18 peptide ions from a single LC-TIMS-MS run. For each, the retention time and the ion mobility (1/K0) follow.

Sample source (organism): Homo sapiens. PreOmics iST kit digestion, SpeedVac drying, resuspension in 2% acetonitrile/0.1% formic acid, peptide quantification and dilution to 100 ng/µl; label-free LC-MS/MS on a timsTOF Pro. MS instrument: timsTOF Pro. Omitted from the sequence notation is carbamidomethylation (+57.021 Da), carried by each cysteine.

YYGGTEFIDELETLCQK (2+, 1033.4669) RT 31.3 min; 1/K0 = 1.198
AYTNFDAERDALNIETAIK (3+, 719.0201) RT 24.1 min; 1/K0 = 0.965
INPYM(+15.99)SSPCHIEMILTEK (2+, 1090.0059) RT 22.6 min; 1/K0 = 1.239
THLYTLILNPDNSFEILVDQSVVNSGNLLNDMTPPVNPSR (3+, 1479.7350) RT 41.4 min; 1/K0 = 1.262
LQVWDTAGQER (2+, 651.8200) RT 14.8 min; 1/K0 = 0.946
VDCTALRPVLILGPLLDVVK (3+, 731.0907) RT 38.9 min; 1/K0 = 0.928
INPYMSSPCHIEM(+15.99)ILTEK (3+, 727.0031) RT 24.3 min; 1/K0 = 0.900
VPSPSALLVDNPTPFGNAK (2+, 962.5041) RT 26.2 min; 1/K0 = 1.173
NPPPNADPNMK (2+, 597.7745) RT 5.1 min; 1/K0 = 0.890
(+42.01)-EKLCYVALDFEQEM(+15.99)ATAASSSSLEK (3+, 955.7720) RT 34.1 min; 1/K0 = 1.061
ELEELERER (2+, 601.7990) RT 8.1 min; 1/K0 = 0.923
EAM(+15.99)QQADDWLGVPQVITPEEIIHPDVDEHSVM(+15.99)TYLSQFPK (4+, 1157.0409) RT 36.6 min; 1/K0 = 1.168
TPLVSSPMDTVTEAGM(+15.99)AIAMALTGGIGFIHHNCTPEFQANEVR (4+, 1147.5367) RT 44.6 min; 1/K0 = 1.231
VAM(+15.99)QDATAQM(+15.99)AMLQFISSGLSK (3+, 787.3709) RT 32.9 min; 1/K0 = 0.932
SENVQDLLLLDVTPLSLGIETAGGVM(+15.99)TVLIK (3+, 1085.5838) RT 44.1 min; 1/K0 = 1.131
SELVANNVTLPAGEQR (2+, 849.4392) RT 17.3 min; 1/K0 = 1.076
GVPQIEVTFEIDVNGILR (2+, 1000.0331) RT 38.2 min; 1/K0 = 1.196
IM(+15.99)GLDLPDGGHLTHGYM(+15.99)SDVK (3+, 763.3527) RT 19.2 min; 1/K0 = 0.948